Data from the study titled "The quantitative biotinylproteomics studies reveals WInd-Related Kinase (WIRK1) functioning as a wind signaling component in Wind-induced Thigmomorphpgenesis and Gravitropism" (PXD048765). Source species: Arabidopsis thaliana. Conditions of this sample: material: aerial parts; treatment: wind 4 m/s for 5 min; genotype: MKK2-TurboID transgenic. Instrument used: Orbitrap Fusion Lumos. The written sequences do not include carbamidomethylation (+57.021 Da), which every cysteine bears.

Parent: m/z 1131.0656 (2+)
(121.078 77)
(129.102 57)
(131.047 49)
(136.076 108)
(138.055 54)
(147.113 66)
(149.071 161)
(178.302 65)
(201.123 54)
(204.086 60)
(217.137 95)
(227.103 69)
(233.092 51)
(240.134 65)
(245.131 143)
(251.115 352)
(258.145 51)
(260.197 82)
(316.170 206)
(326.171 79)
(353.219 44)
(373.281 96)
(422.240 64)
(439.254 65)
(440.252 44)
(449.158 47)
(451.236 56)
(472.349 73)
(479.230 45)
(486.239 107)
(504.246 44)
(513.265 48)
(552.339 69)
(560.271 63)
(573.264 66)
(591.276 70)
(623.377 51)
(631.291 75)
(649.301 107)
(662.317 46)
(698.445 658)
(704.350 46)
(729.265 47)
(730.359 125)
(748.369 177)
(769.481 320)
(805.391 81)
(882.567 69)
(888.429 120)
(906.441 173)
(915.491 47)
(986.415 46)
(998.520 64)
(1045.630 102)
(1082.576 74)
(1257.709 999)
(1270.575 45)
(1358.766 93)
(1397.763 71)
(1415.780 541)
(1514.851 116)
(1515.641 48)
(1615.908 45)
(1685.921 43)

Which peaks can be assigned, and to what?
y1-H2O 129.102, Y immonium 136.076, y1 147.113, int TV 201.123, a2 217.137, int PE 227.103, int TVG-H2O 240.134, b2 245.131, int TVG 258.145, y2 260.197, b3 316.170, int PEV 326.171, y3 373.281, int PEVL 439.254, a4 451.236, y4 472.349, b4 479.230, int PEVLL 552.339, int PDYIA 560.271, b6-H3PO4 649.301, y6 698.445, b6-H2O 729.265, b7-H3PO4 748.369, y7 769.481, b8-H3PO4 805.391, y8 882.567, b9-H3PO4 906.441, b9-H2O 986.415, y9 1045.630, y11 1257.709, y12 1358.766, y13-H2O 1397.763, y13 1415.780, y14 1514.851, y15 1615.908

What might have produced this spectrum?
{"MLAYS[Phospho]TVGTPDYIAPEVLLK": 0.90, "MLAYST[Phospho]VGTPDYIAPEVLLK": 0.05}
Positional isomers that this scan does not fully resolve.

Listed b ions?
b2, b3 and b4.